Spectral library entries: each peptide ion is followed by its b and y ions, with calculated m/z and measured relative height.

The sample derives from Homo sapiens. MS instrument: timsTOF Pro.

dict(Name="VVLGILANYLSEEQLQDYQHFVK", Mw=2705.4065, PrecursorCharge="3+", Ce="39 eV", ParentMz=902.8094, peak_list={
    393.250: (37, "y3"),
    530.309: (47, "y4"),
    589.304: (51, "y9^2"),
    595.418: (43, "b6"),
    653.333: (20, "y10^2"),
    780.498: (18, "b8"),
    821.430: (40, "y6"),
    936.457: (59, "y7"),
    943.561: (42, "b9"),
    963.965: (34, "y15^2"),
    1056.505: (52, "y17^2"),
    1113.047: (100, "y18^2"),
    1169.589: (57, "y19^2"),
    1177.600: (60, "y9"),
    1198.100: (47, "y20^2"),
    1254.642: (13, "y21^2")
})

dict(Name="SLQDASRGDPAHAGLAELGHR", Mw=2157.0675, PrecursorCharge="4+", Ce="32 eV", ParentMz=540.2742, peak_list={
    369.199: (28, "y3"),
    482.283: (44, "y4"),
    530.786: (100, "y10^2"),
    566.305: (45, "y11^2"),
    602.278: (45, "b6"),
    611.326: (14, "y5"),
    614.831: (37, "y12^2"),
    672.344: (42, "y13^2"),
    682.363: (47, "y6"),
    738.863: (70, "b15^2"),
    795.447: (34, "y7"),
    815.401: (45, "b8"),
    852.469: (7, "y8"),
    857.940: (30, "y17^2"),
    923.506: (57, "y9"),
    1098.517: (41, "b11"),
    1228.655: (24, "y12")
})

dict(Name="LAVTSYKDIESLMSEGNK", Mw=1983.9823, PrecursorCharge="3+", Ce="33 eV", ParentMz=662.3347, peak_list={
    284.197: (33, "b3"),
    318.177: (57, "y3"),
    385.245: (27, "b4"),
    447.220: (30, "y4"),
    534.252: (21, "y5"),
    635.340: (30, "b6"),
    665.292: (51, "y6"),
    757.364: (59, "y13^2"),
    851.404: (51, "y15^2"),
    865.408: (45, "y8"),
    878.462: (45, "b8"),
    900.938: (57, "y16^2"),
    936.456: (100, "y17^2"),
    991.546: (49, "b9"),
    994.451: (21, "y9"),
    1120.589: (35, "b10"),
    1207.620: (35, "b11")
})

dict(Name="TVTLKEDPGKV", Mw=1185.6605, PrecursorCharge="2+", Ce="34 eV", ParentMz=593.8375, peak_list={
    246.181: (62, "y2"),
    302.171: (29, "b3"),
    303.203: (57, "y3"),
    400.255: (100, "y4"),
    515.282: (65, "y5"),
    644.325: (56, "y6"),
    672.393: (14, "b6"),
    772.420: (59, "y7"),
    787.420: (42, "b7"),
    885.504: (35, "y8"),
    941.494: (14, "b9"),
    986.552: (46, "y9")
})

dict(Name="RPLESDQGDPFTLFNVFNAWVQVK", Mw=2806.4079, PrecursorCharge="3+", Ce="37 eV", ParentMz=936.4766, peak_list={
    374.240: (54, "y3"),
    473.308: (32, "y4"),
    499.731: (59, "b9^2"),
    548.257: (86, "b10^2"),
    621.791: (73, "b11^2"),
    659.388: (25, "y5"),
    672.315: (64, "b12^2"),
    676.362: (85, "y11^2"),
    698.347: (55, "b6"),
    728.857: (72, "b13^2"),
    730.425: (30, "y6"),
    802.391: (54, "b14^2"),
    826.405: (43, "b7"),
    844.468: (100, "y7"),
    883.427: (21, "b8"),
    908.947: (66, "b16^2"),
    991.512: (67, "y17^2"),
    991.536: (53, "y8"),
    998.454: (50, "b9"),
    1039.503: (87, "b18^2"),
    1090.604: (18, "y9"),
    1168.061: (39, "b20^2"),
    1204.647: (33, "y10"),
    1351.716: (27, "y11"),
    1456.707: (33, "b13")
})

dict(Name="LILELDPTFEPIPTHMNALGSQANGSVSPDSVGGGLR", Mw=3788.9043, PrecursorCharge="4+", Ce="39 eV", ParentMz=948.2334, peak_list={
    340.259: (88, "b3"),
    345.224: (34, "y3"),
    429.227: (84, "y9^2"),
    459.267: (71, "y5"),
    469.302: (43, "b4"),
    472.743: (57, "y10^2"),
    522.278: (75, "y11^2"),
    558.336: (25, "y6"),
    565.794: (100, "y12^2"),
    582.386: (60, "b5"),
    594.304: (89, "y13^2"),
    697.413: (98, "b6"),
    760.395: (78, "y8"),
    857.448: (57, "y9"),
    879.442: (44, "y19^2"),
    895.513: (8, "b8"),
    944.480: (83, "y10"),
    1017.024: (58, "b18^2"),
    1042.582: (47, "b9"),
    1043.548: (66, "y11"),
    1073.566: (86, "b19^2"),
    1130.580: (29, "y12"),
    1171.625: (61, "b10"),
    1187.601: (23, "y13")
})

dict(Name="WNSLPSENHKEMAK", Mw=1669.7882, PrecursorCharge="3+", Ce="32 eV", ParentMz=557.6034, peak_list={
    301.130: (67, "b2"),
    585.782: (100, "y10^2"),
    606.328: (50, "y5"),
    743.387: (36, "y6"),
    857.430: (25, "y7"),
    986.472: (39, "y8"),
    1073.504: (54, "y9"),
    1170.557: (36, "y10")
})